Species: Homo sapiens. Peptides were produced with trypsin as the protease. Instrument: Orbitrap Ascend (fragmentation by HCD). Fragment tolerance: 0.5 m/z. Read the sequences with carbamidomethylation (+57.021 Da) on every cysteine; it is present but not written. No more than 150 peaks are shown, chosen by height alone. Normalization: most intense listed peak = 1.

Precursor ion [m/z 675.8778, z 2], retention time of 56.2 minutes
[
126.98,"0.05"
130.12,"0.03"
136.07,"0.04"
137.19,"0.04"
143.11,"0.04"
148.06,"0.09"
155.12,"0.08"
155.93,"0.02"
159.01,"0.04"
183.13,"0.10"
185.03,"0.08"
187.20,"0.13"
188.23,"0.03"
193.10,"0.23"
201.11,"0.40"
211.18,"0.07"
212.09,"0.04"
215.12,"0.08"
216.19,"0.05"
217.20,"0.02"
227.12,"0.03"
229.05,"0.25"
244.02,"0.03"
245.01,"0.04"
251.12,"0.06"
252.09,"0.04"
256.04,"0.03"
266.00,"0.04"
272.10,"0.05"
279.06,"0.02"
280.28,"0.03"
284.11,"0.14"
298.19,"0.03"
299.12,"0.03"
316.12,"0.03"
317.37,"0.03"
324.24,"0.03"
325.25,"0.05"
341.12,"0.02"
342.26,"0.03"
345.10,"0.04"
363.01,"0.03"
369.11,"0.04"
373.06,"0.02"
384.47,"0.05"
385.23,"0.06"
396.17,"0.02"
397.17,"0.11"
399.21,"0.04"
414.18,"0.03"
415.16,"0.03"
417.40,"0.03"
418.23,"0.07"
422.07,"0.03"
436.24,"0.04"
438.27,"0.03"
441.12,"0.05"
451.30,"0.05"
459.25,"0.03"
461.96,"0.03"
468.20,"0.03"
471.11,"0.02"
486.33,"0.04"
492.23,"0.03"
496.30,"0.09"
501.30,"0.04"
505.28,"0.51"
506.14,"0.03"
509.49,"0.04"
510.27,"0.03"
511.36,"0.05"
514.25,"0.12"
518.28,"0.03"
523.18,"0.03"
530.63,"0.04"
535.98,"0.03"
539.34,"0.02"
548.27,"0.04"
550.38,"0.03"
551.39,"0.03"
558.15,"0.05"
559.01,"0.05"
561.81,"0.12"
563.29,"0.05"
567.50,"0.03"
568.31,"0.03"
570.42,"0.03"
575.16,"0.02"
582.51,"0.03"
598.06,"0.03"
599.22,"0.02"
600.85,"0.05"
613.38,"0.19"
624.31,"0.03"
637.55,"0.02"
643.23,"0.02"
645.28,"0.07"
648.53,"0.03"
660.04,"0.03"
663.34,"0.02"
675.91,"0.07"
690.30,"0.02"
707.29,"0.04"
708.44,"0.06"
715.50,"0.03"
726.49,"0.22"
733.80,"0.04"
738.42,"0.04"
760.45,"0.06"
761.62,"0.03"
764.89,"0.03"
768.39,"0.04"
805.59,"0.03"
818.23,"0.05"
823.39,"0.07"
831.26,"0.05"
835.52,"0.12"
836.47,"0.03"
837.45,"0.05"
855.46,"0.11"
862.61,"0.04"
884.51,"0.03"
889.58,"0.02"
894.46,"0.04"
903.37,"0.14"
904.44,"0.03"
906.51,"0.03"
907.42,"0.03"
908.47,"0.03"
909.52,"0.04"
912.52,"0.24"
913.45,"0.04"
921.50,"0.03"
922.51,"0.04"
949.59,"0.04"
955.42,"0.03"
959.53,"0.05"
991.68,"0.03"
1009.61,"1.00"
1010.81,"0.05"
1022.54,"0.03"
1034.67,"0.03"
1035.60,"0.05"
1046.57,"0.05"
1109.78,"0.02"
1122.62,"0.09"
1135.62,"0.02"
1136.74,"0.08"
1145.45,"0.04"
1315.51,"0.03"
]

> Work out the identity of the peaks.
185.03 → y1
272.10 → y2
385.23 → y3
514.25 → y4
613.38 → y5
726.49 → y6
855.46 → y7
912.52 → y8
1009.61 → y9
505.28 → y9++
1122.62 → y10
561.81 → y10++
229.05 → b2
342.26 → b3
496.30 → b5
738.42 → b7
708.44 → y6-H2O
894.46 → y8-H2O
211.18 → b2-H2O
324.24 → b3-H2O
201.11 → a2
913.45 → y8 13C
1010.81 → y9 13C

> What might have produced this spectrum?
EVLPGEIVEISR(+10.01)
Assignment confidence: very high, 99%
Other contenders: n/a